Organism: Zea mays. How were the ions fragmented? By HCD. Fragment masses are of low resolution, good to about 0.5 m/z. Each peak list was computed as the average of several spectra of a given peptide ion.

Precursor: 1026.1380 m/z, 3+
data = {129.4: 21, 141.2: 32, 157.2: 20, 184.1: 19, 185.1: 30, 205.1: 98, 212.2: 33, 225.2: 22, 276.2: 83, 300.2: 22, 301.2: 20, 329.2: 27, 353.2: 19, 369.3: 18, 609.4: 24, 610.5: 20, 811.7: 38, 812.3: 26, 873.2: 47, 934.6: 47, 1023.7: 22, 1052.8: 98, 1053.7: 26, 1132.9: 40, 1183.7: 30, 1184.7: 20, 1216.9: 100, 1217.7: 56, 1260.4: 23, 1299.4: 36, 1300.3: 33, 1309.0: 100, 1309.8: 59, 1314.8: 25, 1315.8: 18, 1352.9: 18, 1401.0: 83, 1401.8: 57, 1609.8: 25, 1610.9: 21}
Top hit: M(ox)GAPSPSPAC(cam)PALN(deam)VASHMC(cam)SEVVSFSLR
Certainty: 0.99
Share of listed intensity explained: 62%; Cleavages seen: 13 of 28; Order taken from the database: M1-G2, P8-A9, P11-V15, A16-H18, S21-V24, S25-R29
Marked peaks:
609.4  y5
1023.7  y9
1183.7  y10
1314.8  y11
1609.8  y14
1052.8  y19²⁺
1132.9  y20²⁺
1216.9  y22²⁺
1260.4  y23²⁺
1309.0  y24²⁺
1352.9  y25²⁺
1401.0  y26²⁺
934.6  y26³⁺
205.1  b2
276.2  b3
812.3  b9
157.2  y1-H2O
873.2  y24³⁺ or b18-H2O²⁺
1184.7  y10 isotope
1315.8  y11 isotope
1610.9  y14 isotope